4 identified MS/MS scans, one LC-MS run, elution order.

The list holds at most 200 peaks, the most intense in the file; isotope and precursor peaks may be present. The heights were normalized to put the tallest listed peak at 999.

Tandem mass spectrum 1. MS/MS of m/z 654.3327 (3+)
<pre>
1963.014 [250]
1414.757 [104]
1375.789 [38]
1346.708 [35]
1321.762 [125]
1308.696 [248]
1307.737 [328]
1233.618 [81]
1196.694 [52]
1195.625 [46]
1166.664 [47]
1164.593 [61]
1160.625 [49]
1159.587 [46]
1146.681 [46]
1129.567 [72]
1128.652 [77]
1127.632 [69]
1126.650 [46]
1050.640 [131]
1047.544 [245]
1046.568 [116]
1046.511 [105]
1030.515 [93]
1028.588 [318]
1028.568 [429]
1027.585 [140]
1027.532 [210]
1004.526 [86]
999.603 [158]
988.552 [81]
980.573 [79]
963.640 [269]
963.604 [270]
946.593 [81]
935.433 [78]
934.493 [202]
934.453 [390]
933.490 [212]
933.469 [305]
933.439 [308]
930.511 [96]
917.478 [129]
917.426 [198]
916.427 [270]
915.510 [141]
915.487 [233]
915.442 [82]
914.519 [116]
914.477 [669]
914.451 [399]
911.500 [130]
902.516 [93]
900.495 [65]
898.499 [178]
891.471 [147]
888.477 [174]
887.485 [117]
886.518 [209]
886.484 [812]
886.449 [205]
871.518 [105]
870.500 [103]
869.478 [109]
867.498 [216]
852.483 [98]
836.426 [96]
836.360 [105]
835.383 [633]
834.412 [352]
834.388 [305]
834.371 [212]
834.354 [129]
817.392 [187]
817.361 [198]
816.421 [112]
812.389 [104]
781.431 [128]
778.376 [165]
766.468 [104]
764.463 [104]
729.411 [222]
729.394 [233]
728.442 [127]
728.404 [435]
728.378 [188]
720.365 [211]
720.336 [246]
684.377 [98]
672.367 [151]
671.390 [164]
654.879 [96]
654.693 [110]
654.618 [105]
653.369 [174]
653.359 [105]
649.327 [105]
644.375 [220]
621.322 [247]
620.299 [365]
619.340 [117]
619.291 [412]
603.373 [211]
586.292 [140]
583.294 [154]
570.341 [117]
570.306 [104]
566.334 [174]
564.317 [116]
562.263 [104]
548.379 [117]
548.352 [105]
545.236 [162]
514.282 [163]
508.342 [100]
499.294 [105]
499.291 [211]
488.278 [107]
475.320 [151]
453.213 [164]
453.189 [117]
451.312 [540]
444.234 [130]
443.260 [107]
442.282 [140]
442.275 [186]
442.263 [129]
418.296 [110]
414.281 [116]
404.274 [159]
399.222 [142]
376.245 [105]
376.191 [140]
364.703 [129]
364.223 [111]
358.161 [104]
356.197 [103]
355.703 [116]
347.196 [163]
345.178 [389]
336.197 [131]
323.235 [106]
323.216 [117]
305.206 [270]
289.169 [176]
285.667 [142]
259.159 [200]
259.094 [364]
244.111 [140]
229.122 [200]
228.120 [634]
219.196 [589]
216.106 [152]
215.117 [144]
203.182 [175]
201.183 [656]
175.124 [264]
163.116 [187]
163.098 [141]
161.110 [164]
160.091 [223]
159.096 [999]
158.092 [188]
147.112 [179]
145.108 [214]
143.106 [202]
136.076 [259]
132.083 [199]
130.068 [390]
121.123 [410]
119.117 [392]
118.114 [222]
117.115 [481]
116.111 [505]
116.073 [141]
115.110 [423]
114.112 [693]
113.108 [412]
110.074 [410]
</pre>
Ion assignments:
113.108 tag reporter
114.112 tag reporter
115.110 tag reporter
116.111 tag reporter
117.115 tag reporter
118.114 tag reporter
119.117 tag reporter
158.092 y1-NH3
215.117 y2-NH3
285.667 b3 2+
336.197 b4 2+
355.703 b5-H2O 2+
364.703 b5 2+
376.191 y4
414.281 a1
442.275 b1
499.291 b2
514.282 b7 2+
545.236 y5-NH3
562.263 y5
619.291 y6
620.299 y6 M+1
671.390 b4
720.336 y7
728.404 b5
729.411 b5 M+1
817.361 y8-NH3
834.388 y8
836.426 b13 2+
886.484 a6
887.485 a6 M+1
914.477 b6
915.442 y9-H2O
915.487 b6 M+1
916.427 y9-NH3
917.426 y9-NH3 M+1
933.439 y9
1126.650 b8
Top candidate: [iTRAQ8plex]-HGATGWLVNTGWSGGR at M+1 (probable, 90%)
Elemental formula: C80[13C]7H130N27[15N]O24

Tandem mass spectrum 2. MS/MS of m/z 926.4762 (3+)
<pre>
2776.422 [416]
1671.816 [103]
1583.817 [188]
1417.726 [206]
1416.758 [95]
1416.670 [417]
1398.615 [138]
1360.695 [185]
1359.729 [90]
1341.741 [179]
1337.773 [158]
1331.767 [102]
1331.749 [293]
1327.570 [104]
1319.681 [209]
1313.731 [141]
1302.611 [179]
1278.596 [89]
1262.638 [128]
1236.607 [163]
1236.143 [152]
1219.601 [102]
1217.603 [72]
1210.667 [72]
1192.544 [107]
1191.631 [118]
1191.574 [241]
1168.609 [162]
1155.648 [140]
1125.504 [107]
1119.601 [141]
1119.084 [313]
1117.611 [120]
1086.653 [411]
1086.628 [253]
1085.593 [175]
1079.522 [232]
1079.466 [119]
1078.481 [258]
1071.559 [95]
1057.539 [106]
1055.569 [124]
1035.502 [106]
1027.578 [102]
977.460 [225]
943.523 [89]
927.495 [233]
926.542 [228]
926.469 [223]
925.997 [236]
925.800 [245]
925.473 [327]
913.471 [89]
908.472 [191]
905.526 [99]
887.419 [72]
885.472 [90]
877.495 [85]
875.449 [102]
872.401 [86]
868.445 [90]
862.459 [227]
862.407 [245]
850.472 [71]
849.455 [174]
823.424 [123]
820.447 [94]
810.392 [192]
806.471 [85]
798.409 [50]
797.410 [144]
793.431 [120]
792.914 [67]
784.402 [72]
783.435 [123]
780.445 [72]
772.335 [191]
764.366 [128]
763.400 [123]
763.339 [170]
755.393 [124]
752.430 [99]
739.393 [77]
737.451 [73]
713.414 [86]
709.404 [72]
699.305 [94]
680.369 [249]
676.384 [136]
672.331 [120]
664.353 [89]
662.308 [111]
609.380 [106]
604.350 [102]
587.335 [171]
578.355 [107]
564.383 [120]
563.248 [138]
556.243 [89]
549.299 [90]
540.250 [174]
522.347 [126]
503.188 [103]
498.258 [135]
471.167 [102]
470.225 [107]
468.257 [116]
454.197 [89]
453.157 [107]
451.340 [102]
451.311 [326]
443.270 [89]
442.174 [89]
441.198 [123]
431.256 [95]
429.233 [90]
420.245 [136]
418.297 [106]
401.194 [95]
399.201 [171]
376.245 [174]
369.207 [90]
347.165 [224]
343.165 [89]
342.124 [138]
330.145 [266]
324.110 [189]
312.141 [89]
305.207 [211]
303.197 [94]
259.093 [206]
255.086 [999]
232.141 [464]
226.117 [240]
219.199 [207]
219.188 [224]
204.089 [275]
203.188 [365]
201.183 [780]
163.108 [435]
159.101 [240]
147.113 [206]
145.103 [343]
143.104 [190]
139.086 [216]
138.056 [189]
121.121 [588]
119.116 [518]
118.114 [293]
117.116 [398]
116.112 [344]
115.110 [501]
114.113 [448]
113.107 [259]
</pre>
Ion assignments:
113.107 tag reporter
114.113 tag reporter
115.110 tag reporter
116.112 tag reporter
117.116 tag reporter
118.114 tag reporter
119.116 tag reporter
121.121 tag reporter
232.141 y2
330.145 y3-NH3
347.165 y3
563.248 y5
587.335 b5 2+
662.308 y6
680.369 b6 2+
763.339 y7
784.402 b8-NH3 2+
849.455 b9 2+
862.407 y8
977.460 y9
1078.481 y10
1086.653 b4
1155.648 b5-H2O
1191.574 y11
1302.611 y12-NH3
1331.749 a6
1341.741 b6-H2O
1359.729 b6
1416.670 y13
1671.816 y15-H2O
Top candidate: [iTRAQ8plex]-SK[iTRAQ8plex]FDSWPQITDVTVSEDGR at M+2 (probable, 90%) / [iTRAQ8plex]-SK[iTRAQ8plex]FDSWPQ[Deamidated]ITDVTVSEDGR at M+1 (outside chance, 5%)
Deamidation and a 13C precursor both add about 1 Da.
Elemental formula: C108[13C]14H191N31[15N]2O40; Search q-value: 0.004

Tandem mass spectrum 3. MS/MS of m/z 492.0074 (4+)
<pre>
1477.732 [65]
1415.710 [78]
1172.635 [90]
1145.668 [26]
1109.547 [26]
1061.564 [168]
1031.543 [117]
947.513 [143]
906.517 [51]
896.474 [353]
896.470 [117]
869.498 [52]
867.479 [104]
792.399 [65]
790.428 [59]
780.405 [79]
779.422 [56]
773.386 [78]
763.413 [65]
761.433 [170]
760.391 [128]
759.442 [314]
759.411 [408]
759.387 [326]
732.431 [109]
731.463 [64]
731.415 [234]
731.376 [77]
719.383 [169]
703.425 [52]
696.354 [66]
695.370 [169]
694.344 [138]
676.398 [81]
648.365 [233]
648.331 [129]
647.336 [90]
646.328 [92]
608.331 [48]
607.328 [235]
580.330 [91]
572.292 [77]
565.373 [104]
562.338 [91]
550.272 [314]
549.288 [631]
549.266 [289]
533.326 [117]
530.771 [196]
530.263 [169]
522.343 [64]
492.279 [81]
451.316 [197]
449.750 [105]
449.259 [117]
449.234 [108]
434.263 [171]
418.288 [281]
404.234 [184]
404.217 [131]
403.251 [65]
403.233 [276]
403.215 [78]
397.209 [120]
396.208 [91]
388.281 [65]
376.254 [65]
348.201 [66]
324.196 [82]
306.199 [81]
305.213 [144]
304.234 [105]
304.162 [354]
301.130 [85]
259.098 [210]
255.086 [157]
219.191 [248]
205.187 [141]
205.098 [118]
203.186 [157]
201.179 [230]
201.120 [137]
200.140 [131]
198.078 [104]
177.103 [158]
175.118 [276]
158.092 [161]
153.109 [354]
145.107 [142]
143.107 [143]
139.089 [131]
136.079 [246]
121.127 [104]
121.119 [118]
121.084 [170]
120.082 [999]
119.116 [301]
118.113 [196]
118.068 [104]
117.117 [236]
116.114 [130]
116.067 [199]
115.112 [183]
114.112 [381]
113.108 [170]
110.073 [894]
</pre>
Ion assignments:
110.073 Imm-H
113.108 tag reporter
114.112 tag reporter
115.112 tag reporter
116.114 tag reporter
117.117 tag reporter
118.113 tag reporter
119.116 tag reporter
121.119 tag reporter
136.079 Imm-Y
158.092 y1-NH3
175.118 y1
304.162 y2
305.213 tag ion
348.201 PLH internal
396.208 y7 2+
403.233 y3
434.263 b1
549.288 b2
607.328 y5
608.331 y5 M+1
646.328 b3
647.336 b3 M+1
694.344 y6
759.411 b4
773.386 y7-H2O
896.474 b5
1172.635 b7
Top candidate: [iTRAQ8plex]-EDPLHYLPSGFVER at M+2 (secure, 99%)
Elemental formula: C83[13C]7H135N22[15N]O26; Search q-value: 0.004

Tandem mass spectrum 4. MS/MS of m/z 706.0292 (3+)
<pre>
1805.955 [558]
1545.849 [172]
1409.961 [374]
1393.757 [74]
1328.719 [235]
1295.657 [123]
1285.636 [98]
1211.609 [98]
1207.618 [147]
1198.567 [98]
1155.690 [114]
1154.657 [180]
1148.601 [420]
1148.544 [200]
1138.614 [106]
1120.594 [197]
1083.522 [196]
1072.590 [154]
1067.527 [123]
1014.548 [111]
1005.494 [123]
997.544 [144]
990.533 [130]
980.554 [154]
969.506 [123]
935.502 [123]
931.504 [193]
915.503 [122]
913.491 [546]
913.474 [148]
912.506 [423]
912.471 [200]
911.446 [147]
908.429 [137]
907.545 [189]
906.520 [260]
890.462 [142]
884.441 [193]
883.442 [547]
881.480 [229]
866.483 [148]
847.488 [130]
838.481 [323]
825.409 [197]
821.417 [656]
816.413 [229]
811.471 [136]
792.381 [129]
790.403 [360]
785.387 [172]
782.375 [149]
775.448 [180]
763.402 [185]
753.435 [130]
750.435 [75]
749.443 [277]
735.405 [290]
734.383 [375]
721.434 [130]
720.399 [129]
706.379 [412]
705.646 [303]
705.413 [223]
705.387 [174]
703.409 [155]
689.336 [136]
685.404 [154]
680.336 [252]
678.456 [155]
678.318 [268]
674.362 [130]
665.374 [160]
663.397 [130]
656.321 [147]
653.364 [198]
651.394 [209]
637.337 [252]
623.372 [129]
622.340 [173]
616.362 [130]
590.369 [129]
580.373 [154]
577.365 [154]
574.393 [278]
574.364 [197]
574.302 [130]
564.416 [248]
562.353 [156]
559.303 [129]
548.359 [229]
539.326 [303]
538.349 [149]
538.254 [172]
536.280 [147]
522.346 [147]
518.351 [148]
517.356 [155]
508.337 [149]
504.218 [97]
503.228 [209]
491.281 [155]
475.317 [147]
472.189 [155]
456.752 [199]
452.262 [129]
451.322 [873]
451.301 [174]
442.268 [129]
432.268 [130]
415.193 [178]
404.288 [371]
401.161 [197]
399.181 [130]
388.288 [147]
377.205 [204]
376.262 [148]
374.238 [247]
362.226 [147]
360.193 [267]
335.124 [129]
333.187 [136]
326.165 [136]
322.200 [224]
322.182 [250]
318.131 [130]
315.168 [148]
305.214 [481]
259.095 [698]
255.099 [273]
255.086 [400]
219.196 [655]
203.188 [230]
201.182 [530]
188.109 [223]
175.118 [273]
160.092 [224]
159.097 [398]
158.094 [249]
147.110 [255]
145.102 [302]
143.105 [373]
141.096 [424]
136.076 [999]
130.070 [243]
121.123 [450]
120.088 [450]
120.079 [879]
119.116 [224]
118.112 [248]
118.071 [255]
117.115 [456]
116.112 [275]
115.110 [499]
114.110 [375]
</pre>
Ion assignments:
114.110 tag reporter
115.110 tag reporter
116.112 tag reporter
117.115 tag reporter
118.112 tag reporter
119.116 tag reporter
136.076 Imm-Y
158.094 y1-NH3
175.118 y1
322.182 y2
538.254 y4
637.337 y5
734.383 y6
821.417 b7
1083.522 y9
1148.601 b10
1295.657 b11
1805.955 y16
Top candidate: FYSGRPIIVDFSPVTDFR (secure, 99%)
Elemental formula: C100H146N24O27; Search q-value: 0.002

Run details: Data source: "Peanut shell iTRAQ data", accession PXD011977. The biological material was derived from Arachis hypogaea. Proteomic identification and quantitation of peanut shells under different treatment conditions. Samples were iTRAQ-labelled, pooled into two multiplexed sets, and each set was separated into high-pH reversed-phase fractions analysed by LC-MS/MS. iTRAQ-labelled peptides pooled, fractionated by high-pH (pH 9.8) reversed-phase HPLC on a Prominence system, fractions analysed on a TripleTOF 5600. Sample conditions: run type: fraction series; material: shell; extract: high-pH reversed-phase peptide fraction; itraq channels: mixed treatment conditions. The digest was prepared with trypsin. Data were collected on TripleTOF 5600.